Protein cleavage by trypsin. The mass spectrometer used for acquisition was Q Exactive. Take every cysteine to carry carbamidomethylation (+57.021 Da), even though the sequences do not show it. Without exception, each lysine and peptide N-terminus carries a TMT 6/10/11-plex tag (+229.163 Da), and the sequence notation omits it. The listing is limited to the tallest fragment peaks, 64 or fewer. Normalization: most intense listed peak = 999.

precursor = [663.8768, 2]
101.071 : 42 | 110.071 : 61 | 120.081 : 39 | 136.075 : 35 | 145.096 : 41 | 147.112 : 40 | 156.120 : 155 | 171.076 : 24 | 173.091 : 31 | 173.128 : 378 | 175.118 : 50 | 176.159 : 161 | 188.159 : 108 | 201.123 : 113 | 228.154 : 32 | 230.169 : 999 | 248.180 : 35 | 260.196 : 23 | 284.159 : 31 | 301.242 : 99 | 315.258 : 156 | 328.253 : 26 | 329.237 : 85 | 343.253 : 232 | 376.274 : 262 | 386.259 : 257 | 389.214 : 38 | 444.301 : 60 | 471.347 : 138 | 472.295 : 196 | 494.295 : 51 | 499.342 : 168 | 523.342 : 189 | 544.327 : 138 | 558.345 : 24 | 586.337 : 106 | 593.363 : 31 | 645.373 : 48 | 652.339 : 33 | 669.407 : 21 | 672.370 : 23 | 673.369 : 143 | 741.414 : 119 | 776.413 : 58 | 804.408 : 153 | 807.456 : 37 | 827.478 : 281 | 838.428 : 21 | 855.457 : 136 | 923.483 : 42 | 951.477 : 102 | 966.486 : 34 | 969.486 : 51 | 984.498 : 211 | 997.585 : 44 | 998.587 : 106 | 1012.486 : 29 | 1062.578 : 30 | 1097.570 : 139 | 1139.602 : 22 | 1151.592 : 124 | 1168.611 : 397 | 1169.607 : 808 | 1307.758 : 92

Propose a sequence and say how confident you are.
LENSMFK 0.99

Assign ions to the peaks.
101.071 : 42 unknown | 110.071 : 61 unknown | 120.081 : 39 Imm-F | 136.075 : 35 unknown | 145.096 : 41 unknown | 147.112 : 40 unknown | 156.120 : 155 unknown | 171.076 : 24 unknown | 173.091 : 31 unknown | 173.128 : 378 unknown | 175.118 : 50 unknown | 176.159 : 161 unknown | 188.159 : 108 unknown | 201.123 : 113 unknown | 228.154 : 32 unknown | 230.169 : 999 tag ion | 248.180 : 35 unknown | 260.196 : 23 unknown | 284.159 : 31 unknown | 301.242 : 99 unknown | 315.258 : 156 a1+ | 328.253 : 26 unknown | 329.237 : 85 unknown | 343.253 : 232 b1+ | 376.274 : 262 y1+ | 386.259 : 257 unknown | 389.214 : 38 unknown | 444.301 : 60 a2+ | 471.347 : 138 unknown | 472.295 : 196 b2+ | 494.295 : 51 unknown | 499.342 : 168 unknown | 523.342 : 189 y2+ | 544.327 : 138 unknown | 558.345 : 24 a3+ | 586.337 : 106 b3+ | 593.363 : 31 unknown | 645.373 : 48 a4+ | 652.339 : 33 unknown | 669.407 : 21 unknown | 672.370 : 23 unknown | 673.369 : 143 b4+ | 741.414 : 119 y4+ | 776.413 : 58 a5+ | 804.408 : 153 b5+ | 807.456 : 37 unknown | 827.478 : 281 unknown | 838.428 : 21 y5-NH3+ | 855.457 : 136 y5+ | 923.483 : 42 a6+ | 951.477 : 102 b6+ | 966.486 : 34 y6-H2O+ | 969.486 : 51 unknown | 984.498 : 211 y6+ | 997.585 : 44 unknown | 998.587 : 106 unknown | 1012.486 : 29 unknown | 1062.578 : 30 unknown | 1097.570 : 139 unknown | 1139.602 : 22 unknown | 1151.592 : 124 unknown | 1168.611 : 397 unknown | 1169.607 : 808 unknown | 1307.758 : 92 unknown

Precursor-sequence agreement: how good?
The calculated m/z comes out at 663.8782, for an error of -2.2 ppm.